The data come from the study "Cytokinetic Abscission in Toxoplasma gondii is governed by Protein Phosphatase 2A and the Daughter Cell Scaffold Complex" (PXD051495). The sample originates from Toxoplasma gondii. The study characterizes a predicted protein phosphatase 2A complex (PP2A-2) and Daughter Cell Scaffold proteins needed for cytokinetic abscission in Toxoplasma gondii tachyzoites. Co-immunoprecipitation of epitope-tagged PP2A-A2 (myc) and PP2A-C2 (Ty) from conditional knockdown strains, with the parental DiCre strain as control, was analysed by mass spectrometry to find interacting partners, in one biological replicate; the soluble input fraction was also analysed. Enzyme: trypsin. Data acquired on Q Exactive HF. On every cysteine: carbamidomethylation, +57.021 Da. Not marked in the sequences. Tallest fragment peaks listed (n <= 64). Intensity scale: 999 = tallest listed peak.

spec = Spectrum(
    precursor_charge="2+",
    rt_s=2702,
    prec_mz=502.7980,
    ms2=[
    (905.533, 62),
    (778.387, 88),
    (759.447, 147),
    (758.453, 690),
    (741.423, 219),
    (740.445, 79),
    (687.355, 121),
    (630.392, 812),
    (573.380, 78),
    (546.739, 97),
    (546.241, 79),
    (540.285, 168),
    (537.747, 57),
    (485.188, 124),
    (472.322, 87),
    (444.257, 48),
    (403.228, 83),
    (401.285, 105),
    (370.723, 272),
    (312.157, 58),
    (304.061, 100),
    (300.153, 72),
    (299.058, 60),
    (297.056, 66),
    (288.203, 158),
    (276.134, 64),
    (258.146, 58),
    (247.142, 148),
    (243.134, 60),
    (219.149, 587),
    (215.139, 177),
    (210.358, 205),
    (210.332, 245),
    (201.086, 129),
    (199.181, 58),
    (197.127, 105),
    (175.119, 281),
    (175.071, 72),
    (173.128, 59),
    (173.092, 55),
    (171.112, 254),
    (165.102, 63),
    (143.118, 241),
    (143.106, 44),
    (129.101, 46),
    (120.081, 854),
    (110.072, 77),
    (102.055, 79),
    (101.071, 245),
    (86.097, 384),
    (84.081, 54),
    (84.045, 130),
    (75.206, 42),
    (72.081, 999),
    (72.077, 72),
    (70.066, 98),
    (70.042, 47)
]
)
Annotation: 175.119 = y1 +R; 288.203 = y2 +L; 401.285 = y3 +L; 472.322 = y4 +A; 573.380 = y5 +T; 630.392 = y6 +G; 758.453 = y7 +Q; 905.533 = y8 +F; 247.142 = b2 +VF; 740.445 = y7-H2O; 741.423 = y7-NH3; 370.723 = y7-H2O^2; 444.257 = y8-H2O^2; 219.149 = a2; 173.092 = int TA; 276.134 = int FQ; 72.081 = imm(V); 84.045 = imm(Q-NH3); 86.097 = imm(L/I); 101.071 = imm(Q); 120.081 = imm(F)
Peptide: VFQGTALLR
Est. probability: 99%
Chemical formula: C46H77N13O12
Calculated monoisotopic mass: 1003.5815 Da
Bond coverage: 8 of 8
Taxon: Toxoplasma gondii
Further peaks fit a co-eluting peptide: VAELSSDDFHLDR (3+, m/z 501.91): 171.112 = b2; 300.153 = b3; 403.228 = y3; 540.285 = y4; 687.355 = y5